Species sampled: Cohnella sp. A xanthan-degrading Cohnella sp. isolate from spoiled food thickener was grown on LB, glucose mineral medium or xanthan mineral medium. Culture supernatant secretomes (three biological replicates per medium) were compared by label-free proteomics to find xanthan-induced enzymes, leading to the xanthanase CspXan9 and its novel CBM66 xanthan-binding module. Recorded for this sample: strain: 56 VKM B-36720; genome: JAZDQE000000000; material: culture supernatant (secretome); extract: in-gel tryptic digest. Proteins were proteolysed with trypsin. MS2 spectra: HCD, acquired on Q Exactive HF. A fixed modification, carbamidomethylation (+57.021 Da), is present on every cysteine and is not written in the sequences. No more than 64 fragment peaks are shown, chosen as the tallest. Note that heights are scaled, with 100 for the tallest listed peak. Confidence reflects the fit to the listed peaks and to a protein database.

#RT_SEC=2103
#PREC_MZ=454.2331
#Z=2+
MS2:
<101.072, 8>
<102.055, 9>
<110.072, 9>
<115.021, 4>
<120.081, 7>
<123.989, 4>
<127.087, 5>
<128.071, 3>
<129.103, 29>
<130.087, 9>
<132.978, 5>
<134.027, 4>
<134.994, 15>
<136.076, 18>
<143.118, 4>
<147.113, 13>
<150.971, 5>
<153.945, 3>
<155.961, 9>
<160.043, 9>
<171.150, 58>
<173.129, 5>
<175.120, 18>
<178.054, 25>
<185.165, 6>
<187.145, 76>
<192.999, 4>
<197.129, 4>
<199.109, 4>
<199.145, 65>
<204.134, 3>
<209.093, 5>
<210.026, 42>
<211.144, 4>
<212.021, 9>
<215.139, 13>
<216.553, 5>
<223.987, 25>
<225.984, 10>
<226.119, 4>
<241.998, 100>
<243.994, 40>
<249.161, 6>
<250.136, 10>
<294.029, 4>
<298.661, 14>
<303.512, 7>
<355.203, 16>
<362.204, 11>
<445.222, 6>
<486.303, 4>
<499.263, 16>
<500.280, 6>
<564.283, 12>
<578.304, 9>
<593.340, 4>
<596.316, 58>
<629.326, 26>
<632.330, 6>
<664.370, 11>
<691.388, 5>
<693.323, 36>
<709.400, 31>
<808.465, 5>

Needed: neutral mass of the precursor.
The m/z less the proton mass (1.00728), all multiplied by 2, is 906.452 Da.

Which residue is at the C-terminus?
It is arginine (R).

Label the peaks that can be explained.
175.120: y1 +R
564.283: y4 +EM(+15.99)L
693.323: y5 +E
215.139: b2 +TL
500.280: y4-CH4SO
629.326: y5-CH4SO
197.129: b2-H2O
187.145: a2
445.222: precursor-H2O^2+
102.055: imm E

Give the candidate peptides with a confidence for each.
TLEEM(+15.99)LR
Chance of being right: 90%

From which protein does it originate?
Oligopeptidase F (DFP98_106225, A0A3D9KDZ6, Cohnella phaseoli), residues 173 to 179 (other genes whose proteins hold it: 1).

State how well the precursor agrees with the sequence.
Expected m/z 454.2313; deviation +3.9 ppm.